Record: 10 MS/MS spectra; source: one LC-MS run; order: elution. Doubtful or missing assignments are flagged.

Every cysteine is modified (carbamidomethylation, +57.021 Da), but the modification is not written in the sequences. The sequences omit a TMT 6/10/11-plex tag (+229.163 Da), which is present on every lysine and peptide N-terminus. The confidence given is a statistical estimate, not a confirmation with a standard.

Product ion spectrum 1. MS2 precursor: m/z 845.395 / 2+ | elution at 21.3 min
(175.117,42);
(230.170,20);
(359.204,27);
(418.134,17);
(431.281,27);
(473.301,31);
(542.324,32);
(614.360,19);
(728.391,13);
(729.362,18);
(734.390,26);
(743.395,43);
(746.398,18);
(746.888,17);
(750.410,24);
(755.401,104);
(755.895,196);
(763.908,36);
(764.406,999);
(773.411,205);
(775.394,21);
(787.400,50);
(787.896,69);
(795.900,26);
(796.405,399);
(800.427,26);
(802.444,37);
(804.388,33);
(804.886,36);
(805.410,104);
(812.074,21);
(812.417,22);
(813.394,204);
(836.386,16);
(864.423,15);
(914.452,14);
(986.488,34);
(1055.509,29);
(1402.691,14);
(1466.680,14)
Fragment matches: 175.117: y1, 230.170: intact tag, 473.301: b2, 542.324: b3-H3PO4, 614.360: y6-CH4SO, 728.391: b5-H3PO4, 796.405: p-H3PO4^2+, 800.427: y8-CH4SO, 813.394: p-CH4SO^2+, 836.386: p-H2O^2+, 864.423: y8, 914.452: b7-H3PO4, 986.488: y10-CH4SO
Sequence: SRS(+79.97)GEGEVSGLM(+15.99)R - 0.75; or S(+79.97)RSGEGEVSGLM(+15.99)R - 0.05; or SRSGEGEVS(+79.97)GLM(+15.99)R - 0.05

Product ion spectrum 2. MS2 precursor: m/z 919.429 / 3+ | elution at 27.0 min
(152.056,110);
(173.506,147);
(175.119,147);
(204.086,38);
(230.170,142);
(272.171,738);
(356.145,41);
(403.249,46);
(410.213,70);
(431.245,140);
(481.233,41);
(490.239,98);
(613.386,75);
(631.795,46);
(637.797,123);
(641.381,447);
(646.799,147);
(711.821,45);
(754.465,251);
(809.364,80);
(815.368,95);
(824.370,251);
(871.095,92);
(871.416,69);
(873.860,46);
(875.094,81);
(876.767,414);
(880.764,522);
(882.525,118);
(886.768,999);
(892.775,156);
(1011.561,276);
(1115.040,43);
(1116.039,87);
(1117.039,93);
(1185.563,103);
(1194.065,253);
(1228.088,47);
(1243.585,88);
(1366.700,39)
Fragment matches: 175.119: y1, 230.170: intact tag, 272.171: y2, 356.145: int EPE, 403.249: a3, 431.245: b3, 490.239: y8-H3PO4^2+, 613.386: a5, 641.381: b5, 646.799: y11-H3PO4^2+, 754.465: b6, 824.370: y14-H3PO4^2+, 882.525: b7, 886.768: p-H3PO4^3+, 1011.561: b8, 1116.039: b18^2+, 1194.065: b20-H3PO4^2+, 1366.700: b11
Sequence: GGSPIIQEPEEPSEHREESS(+79.97)PR - 0.85; or other - 0.15
Monoisotopic mass: 2755.2653 Da

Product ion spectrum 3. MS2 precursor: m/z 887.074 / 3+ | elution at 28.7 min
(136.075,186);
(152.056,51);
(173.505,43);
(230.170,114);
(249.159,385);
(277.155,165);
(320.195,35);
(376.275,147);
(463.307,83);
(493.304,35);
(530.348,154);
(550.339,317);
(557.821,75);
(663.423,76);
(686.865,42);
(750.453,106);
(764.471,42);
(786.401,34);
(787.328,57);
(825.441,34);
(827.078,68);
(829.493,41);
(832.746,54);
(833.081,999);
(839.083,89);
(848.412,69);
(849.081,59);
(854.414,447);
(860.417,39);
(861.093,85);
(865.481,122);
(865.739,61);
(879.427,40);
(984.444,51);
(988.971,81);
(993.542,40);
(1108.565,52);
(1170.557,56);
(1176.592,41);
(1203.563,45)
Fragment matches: 136.075: immonium Y, 230.170: intact tag, 376.275: y1, 493.304: y7^2+, 530.348: y3, 557.821: y8^2+, 686.865: y10^2+, 829.493: y6, 854.414: p-H3PO4^3+, 865.739: p-CH4SO^3+, 988.971: y16-H3PO4^2+
Sequence: M(+15.99)AHGYGEES(+79.97)EEERGLEPGK - 0.70; or M(+15.99)AHGY(+79.97)GEESEEERGLEPGK - 0.20

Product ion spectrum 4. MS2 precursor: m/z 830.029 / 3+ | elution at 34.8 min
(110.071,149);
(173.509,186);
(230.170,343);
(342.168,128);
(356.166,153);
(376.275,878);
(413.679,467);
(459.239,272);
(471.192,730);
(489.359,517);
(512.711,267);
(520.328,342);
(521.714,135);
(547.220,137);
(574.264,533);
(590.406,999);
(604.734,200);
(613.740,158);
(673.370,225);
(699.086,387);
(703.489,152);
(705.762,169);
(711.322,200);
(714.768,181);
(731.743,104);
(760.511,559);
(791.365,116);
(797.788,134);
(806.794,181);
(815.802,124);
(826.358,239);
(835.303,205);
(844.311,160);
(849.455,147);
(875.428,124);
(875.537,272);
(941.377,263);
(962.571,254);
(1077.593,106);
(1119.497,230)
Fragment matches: 110.071: immonium H, 230.170: intact tag, 356.166: b5^2+, 376.275: y1, 413.679: b6^2+, 459.239: b3, 471.192: b7^2+, 489.359: y2, 512.711: b8-H2O^2+, 521.714: b8^2+, 574.264: b4, 590.406: y3, 613.740: b10-H3PO4^2+, 703.489: y4, 711.322: b5, 714.768: b12-H3PO4^2+, 760.511: y5, 815.802: b14-H3PO4^2+, 826.358: b6, 844.311: b15-H3PO4^2+, 875.537: y6, 941.377: b7, 962.571: y7, 1077.593: y8
Sequence: GGDDHDDTS(+79.97)DSDSDGLTLK - 0.55; or GGDDHDDT(+79.97)SDSDSDGLTLK - 0.35; or GGDDHDDTSDS(+79.97)DSDGLTLK - 0.05

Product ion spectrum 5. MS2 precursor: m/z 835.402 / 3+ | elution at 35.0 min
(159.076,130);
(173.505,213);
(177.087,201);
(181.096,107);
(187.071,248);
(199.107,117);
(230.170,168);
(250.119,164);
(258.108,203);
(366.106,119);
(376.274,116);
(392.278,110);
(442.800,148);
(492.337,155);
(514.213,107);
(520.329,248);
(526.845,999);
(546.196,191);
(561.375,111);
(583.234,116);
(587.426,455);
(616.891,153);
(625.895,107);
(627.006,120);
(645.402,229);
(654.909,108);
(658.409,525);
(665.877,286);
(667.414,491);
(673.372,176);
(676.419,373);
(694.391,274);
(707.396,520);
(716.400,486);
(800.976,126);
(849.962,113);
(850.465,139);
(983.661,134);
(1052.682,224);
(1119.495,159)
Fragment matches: 159.076: y2-H2O, 177.087: y2, 181.096: int PT-H2O, 187.071: int EG, 199.107: int PT, 230.170: intact tag, 258.108: int GEA, 366.106: int S(+79.97)PT, 392.278: b3^2+, 442.800: b4^2+, 492.337: b5^2+, 514.213: int PTEGE, 526.845: b6-H3PO4^2+, 587.426: b1, 625.895: b8-H3PO4^2+, 665.877: b8-H2O^2+, 676.419: b9-H3PO4^2+, 716.400: b9-H2O^2+, 983.661: b5, 1052.682: b6-H3PO4
Sequence: KPVTVS(+79.97)PTTPTS(+79.97)PTEGEAS - 0.60; or KPVTVS(+79.97)PTT(+79.97)PTSPTEGEAS - 0.15; or KPVTVS(+79.97)PTTPTSPT(+79.97)EGEAS - 0.10; or other - 0.15

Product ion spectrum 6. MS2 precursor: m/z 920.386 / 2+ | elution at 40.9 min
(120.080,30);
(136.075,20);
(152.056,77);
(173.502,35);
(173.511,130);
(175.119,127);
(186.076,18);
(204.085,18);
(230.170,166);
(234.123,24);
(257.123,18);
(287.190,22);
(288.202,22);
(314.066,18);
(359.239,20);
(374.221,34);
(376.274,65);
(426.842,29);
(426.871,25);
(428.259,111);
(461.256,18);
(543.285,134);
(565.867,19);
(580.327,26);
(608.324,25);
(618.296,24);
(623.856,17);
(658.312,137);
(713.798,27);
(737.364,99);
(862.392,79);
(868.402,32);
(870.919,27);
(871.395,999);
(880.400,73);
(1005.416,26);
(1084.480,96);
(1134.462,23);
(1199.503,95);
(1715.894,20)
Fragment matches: 120.080: immonium F, 175.119: y1, 230.170: intact tag, 287.190: b1, 288.202: y2, 359.239: y3, 374.221: b2, 428.259: y4-H3PO4, 461.256: b3, 543.285: y5-H3PO4, 580.327: a4, 608.324: b4, 658.312: y6-H3PO4, 737.364: b5, 868.402: b6, 871.395: p-H3PO4^2+, 1005.416: y9-H3PO4, 1084.480: b8, 1134.462: y10-H3PO4, 1199.503: b9
Sequence: GSSFEMTDDDS(+79.97)AIR - 0.99
Monoisotopic mass: 1838.7597 Da

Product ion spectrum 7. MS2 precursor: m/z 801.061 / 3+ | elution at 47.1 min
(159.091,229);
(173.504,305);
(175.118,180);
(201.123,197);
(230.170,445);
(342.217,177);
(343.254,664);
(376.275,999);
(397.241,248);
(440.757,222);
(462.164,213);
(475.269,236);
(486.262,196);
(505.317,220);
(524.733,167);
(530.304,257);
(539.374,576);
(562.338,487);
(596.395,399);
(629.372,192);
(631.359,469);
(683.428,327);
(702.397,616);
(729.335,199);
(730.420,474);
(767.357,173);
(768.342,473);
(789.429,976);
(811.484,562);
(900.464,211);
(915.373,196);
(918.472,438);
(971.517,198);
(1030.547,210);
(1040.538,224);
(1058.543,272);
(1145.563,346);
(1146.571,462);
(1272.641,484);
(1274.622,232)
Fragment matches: 230.170: intact tag, 343.254: b1, 376.275: y1, 462.164: int CSVD, 505.317: y2, 539.374: b3, 562.338: y3, 596.395: b4, 631.359: y4-H3PO4, 683.428: b5, 702.397: y5-H3PO4, 729.335: y4, 789.429: y6-H3PO4, 811.484: b6, 918.472: y7-H3PO4, 971.517: b7, 1030.547: a8, 1040.538: b8-H2O, 1058.543: b8, 1146.571: y9-H3PO4, 1272.641: b10
Sequence: LPVGSQCSVDLESAS(+79.97)GEK - 0.99
Monoisotopic mass: 2400.1650 Da

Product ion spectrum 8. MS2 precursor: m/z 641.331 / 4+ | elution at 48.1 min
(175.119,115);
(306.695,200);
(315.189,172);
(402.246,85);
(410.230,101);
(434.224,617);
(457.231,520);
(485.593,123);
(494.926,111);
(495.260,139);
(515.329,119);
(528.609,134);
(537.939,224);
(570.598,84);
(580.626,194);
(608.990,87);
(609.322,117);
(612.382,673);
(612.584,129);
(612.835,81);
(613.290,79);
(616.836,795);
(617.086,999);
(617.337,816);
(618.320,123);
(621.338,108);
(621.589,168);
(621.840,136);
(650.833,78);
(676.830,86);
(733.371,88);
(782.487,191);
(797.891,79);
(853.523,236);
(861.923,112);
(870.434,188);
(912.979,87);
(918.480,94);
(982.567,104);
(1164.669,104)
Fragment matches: 175.119: y1, 306.695: y5^2+, 315.189: b3^2+, 402.246: y3, 434.224: b9^3+, 515.329: y4, 570.598: b12^3+, 612.382: y5, 613.290: b14^3+, 616.836: p-H3PO4^4+, 617.086: p-H3PO4^4+ isotope, 617.337: p-H3PO4^4+ 2nd isotope, 650.833: b9^2+, 782.487: y7, 853.523: y8, 870.434: b14-H3PO4^2+, 918.480: y17-H3PO4^2+, 982.567: y9, 1164.669: y11-H3PO4
Sequence: GWRPSSREDS(+79.97)LEAGLPLQVR - 0.95
Monoisotopic mass: 2561.2954 Da

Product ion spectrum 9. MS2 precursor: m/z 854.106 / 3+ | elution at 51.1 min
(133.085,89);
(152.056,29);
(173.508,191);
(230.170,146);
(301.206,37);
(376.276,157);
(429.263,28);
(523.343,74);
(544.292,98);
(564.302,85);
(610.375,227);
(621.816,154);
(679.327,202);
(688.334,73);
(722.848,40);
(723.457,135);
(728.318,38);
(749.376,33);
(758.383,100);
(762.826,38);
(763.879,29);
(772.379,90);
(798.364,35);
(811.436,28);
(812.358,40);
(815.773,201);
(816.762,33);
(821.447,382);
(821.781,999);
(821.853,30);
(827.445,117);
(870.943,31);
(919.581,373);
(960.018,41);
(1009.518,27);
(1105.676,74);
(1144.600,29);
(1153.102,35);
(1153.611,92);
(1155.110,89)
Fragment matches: 230.170: intact tag, 301.206: b1, 376.276: y1, 429.263: b2, 523.343: y2, 544.292: b3, 564.302: b9-H3PO4^2+, 610.375: y3, 621.816: b10-H3PO4^2+, 679.327: b11-H3PO4^2+, 722.848: b12-H3PO4^2+, 723.457: y4, 728.318: b11^2+, 762.826: b12-H2O^2+, 772.379: b13-H3PO4^2+, 812.358: b13-H2O^2+, 821.447: p-H3PO4^3+, 821.781: p-H3PO4^3+ isotope, 827.445: b6-H3PO4, 919.581: y6, 960.018: y16-H3PO4^2+, 1105.676: y8
Sequence: AQDTIS(+79.97)RGSDDSVPVISFK - 0.50; or AQDTISRGS(+79.97)DDSVPVISFK - 0.30; or AQDT(+79.97)ISRGSDDSVPVISFK - 0.20

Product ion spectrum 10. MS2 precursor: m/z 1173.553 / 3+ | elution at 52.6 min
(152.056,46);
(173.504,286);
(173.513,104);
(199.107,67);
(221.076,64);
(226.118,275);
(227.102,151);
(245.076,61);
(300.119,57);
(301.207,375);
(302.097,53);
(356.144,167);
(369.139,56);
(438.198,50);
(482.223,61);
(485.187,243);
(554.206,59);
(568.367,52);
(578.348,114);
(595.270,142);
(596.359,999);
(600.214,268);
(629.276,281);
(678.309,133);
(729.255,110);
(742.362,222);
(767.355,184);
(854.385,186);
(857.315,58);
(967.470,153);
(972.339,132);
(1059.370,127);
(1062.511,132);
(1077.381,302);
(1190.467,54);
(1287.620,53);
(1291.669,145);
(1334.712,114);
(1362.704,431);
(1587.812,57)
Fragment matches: 199.107: int PT, 221.076: y2, 226.118: int PQ, 227.102: int PE, 245.076: int ED, 300.119: int PDS, 301.207: b1, 302.097: int DEG, 356.144: int PEE, 438.198: int PQPD, 485.187: int PEEE, 568.367: a4, 578.348: b4-H2O, 595.270: int PPPSTD, 596.359: b4, 600.214: int PEEED, 629.276: int PDSSLE, 729.255: int PEEEDE, 1059.370: y10-H2O, 1077.381: y10, 1190.467: y11, 1291.669: b11, 1334.712: a12, 1362.704: b12, 1587.812: b14
Sequence: APPTPPPSTDTAPQPDSSLEILPEEEDEGADS - 0.90
Monoisotopic mass: 3517.6311 Da

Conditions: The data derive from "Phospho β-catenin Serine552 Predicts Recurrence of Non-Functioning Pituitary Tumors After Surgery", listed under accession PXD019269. organism=Homo sapiens. SDS lysis of frozen tumour tissue, pooling per subgroup, trypsin digestion, TMT 4-plex labelling, basic pH RP fractionation into 12 fractions, TiO2 phosphopeptide enrichment; nanoLC-MS/MS on Orbitrap Fusion/Velos, HCD, data-dependent. Sample details: material: pituitary tumour tissue; clinical group: non-functioning pituitary tumour; extract: TiO2 phosphopeptide enrichment; tmt channels: non-invasive/non-recurrent (126), invasive (127, 129), recurrent (130); fraction: bRPLC fraction 5. For digestion, trypsin was used. The data were collected using HCD fragmentation.